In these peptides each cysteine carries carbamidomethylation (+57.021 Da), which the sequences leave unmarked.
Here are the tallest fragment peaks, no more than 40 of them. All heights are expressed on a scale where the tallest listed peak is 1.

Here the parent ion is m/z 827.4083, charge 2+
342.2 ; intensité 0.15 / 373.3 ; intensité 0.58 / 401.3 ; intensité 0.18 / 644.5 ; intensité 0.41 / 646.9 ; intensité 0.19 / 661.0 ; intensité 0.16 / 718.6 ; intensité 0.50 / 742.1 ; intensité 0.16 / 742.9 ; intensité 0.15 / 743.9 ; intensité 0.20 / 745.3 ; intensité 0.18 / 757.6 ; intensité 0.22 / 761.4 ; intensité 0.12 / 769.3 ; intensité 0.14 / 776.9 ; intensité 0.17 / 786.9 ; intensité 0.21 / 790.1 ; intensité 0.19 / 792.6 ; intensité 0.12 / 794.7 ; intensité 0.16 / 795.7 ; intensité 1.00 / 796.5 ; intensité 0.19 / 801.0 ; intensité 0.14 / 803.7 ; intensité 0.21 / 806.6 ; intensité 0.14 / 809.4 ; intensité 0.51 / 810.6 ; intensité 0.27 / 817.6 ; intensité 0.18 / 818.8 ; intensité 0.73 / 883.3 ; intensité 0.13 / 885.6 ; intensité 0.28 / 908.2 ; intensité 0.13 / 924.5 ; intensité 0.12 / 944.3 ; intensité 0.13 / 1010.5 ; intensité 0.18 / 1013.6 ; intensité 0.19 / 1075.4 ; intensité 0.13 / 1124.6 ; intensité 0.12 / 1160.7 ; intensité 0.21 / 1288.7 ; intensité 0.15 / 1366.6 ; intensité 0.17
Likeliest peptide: FAM(ox)QM(ox)QQLNEILR 99%
Formula: C70H116N20O22S2
Calculated monoisotopic mass: 1652.8014 Da
Share of listed intensity explained: 37%
Cleavages seen: 10 of 12
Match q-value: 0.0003
Observed mass: 1652.802 Da
Order taken from the database: F1-A2, L12-R13
Fragment assignments:
p-18^2: 818.8
y11^2: 718.6
y5: 644.5
y7: 885.6
y6: 757.6
y9: 1160.7
y8: 1013.6
b8: 1010.5
y3: 401.3
b11: 1366.6
y10: 1288.7
b6: 769.3
b9: 1124.6

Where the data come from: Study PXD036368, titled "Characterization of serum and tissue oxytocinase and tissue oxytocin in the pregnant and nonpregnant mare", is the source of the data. The sample was prepared from Equus caballus. Protein cleavage by trypsin. The mass spectrometer was Orbitrap Fusion. Expect fragment mass errors of up to 0.5 m/z.